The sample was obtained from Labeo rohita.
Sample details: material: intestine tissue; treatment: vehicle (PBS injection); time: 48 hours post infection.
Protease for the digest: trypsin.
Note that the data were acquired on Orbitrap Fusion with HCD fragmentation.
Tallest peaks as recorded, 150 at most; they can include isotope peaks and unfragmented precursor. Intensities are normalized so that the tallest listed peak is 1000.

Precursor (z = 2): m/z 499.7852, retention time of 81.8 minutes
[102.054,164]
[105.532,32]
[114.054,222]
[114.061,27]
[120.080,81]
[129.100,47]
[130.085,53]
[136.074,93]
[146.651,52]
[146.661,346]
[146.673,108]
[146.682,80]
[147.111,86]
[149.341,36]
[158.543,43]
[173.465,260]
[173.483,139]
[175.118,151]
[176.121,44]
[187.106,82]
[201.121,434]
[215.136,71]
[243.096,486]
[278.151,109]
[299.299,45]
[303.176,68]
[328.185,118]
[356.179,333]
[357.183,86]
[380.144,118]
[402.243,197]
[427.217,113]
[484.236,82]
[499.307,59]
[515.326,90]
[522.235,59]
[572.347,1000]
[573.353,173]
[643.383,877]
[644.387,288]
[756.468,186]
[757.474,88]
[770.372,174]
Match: (ac)-EALAIQGVR
How sure: 98%
Competing matches: none in contention
Mods: acetylation on the N-terminus
Chemical formula: C43H75N13O14
Monoisotopic mass: 997.5556 Da
Precursor error: +0.2 ppm
Explained intensity: 55%
Backbone bonds with an ion: 4 of 8
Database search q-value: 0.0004
Species: Labeo rohita
Measured neutral mass: 997.556 Da
What each peak is:
175.118	y(1)
572.347	y(5)
643.383	y(6)
756.468	y(7)
243.096	b(2)
356.179	b(3)
427.217	b(4)
328.185	a(3)
102.054	imm E
176.121	y(1) isotope
357.183	b(3) isotope
573.353	y(5) isotope
644.387	y(6) isotope
757.474	y(7) isotope